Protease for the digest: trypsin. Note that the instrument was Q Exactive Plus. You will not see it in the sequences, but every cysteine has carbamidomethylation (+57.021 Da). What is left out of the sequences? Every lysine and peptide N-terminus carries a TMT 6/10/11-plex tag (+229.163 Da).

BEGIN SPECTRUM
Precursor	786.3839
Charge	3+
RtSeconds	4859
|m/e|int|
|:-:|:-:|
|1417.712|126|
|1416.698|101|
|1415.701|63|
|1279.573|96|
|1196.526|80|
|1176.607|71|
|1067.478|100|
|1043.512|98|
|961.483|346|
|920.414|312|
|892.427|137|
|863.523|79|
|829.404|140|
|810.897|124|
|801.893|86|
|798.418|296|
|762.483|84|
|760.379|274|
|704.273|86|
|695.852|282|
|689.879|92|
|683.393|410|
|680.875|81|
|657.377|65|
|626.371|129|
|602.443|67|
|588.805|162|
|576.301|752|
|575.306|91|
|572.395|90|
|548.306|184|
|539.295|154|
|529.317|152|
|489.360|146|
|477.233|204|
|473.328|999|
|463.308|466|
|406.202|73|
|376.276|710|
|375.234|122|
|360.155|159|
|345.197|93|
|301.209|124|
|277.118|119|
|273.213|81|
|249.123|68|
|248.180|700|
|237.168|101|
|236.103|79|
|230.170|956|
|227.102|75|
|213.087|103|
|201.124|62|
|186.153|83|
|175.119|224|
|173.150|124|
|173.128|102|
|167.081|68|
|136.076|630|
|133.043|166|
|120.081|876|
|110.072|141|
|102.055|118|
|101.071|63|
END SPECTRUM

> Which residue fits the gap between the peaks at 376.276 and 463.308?
The spacing comes out at 87.032. That corresponds to serine (S), residue mass 87.032.

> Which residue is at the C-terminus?
Lysine, i.e. K.

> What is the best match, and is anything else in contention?
1. SCVPSCFETVYDGYSK [0.90]

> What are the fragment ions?
- 230.170: tag ion
- 120.081: imm. F
- 576.301: b3
- 376.276: y1
- 136.076: imm. Y
- 463.308: y2
- 683.393: y4
- 961.483: y6
- 920.414: b6
- 798.418: y5
- 760.379: b5
- 477.233: b2
- 548.306: a3
- 133.043: imm. C(cam)
- 892.427: a6
- 626.371: y3
- 277.118: int(FE)
- 102.055: imm. E
- 173.128: int(TV-CO)
- 1067.478: b7
- 1279.573: b9-H2O
- 1196.526: b8
- 249.123: int(FE-CO)
- 201.124: int(TV)
Another precursor seems to contribute: AIDQYTFELSR (2+, m/z 786.42): y1 175.119, y3 375.234, b3 529.317, b4 657.377, y8 1043.512